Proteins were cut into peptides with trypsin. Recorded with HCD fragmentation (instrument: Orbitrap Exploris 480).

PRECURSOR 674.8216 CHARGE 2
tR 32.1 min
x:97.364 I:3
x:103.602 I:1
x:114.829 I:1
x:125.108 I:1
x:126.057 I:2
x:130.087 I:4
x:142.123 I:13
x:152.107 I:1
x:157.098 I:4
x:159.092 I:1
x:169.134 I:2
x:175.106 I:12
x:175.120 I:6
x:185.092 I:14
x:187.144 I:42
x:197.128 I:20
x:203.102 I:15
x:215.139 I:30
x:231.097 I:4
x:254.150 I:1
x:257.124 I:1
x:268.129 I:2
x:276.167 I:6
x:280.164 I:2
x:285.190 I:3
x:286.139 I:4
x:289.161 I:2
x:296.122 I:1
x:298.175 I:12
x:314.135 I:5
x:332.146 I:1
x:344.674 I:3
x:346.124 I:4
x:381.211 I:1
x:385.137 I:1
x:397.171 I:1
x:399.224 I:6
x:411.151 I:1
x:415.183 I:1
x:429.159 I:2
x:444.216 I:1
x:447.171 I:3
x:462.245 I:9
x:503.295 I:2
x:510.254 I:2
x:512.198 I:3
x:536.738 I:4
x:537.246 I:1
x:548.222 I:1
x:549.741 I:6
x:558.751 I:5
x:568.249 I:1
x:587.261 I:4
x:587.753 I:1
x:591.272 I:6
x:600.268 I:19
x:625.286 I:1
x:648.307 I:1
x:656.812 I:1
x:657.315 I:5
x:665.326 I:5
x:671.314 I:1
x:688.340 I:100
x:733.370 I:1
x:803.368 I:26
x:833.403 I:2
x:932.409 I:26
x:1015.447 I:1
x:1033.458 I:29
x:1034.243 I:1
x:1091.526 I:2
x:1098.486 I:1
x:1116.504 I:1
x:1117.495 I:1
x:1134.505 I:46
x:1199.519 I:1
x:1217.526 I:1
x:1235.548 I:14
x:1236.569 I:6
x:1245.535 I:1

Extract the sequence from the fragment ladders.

The precursor ion (m/z 674.8216, charge 2+) has a neutral mass of 1347.629 Da.

y series, C-terminal end first, starting from the mass of water plus a proton (19.018):
y1 175.120: +156.102 = R
y2 276.167: +101.047 = T
y3 462.245: +186.078 = W
y5 688.340: +226.095 = a gap consistent with E + P
y6 803.368: +115.028 = D
y7 932.409: +129.041 = E
y8 1033.458: +101.049 = T
y9 1134.505: +101.047 = T
y10 1235.548: +101.043 = T
Last y ion to MH+: 113.09 = L/I

Partial sequence: LTTTED<226.095>WTR. L = Leu or Ile.

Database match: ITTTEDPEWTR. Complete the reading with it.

Gap 226.095 -> PE (226.095)
The whole peptide comes to 1347.631 Da, against 1347.629 measured.

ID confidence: 0.99
Annotated peaks: {"W immonium": 159.092, "TT-CO internal": 175.106, "y1": 175.120, "TT-H2O internal": 185.092, "a2": 187.144, "b2-H2O": 197.128, "TT internal": 203.102, "b2": 215.139, "TE internal": 231.097, "y2": 276.167, "b3-H2O": 298.175, "TTE-H2O internal": 314.135, "TTE internal": 332.146, "y5++": 344.674, "TED internal": 346.124, "b4-H2O": 399.224, "TTED internal": 447.171, "y3": 462.245, "y9-H2O++": 558.751, "y5-NH3": 671.314, "y5": 688.340, "y6": 803.368, "y7": 932.409, "y8-H2O": 1015.447, "y8": 1033.458, "y9-H2O": 1116.504, "y9": 1134.505, "y10": 1235.548}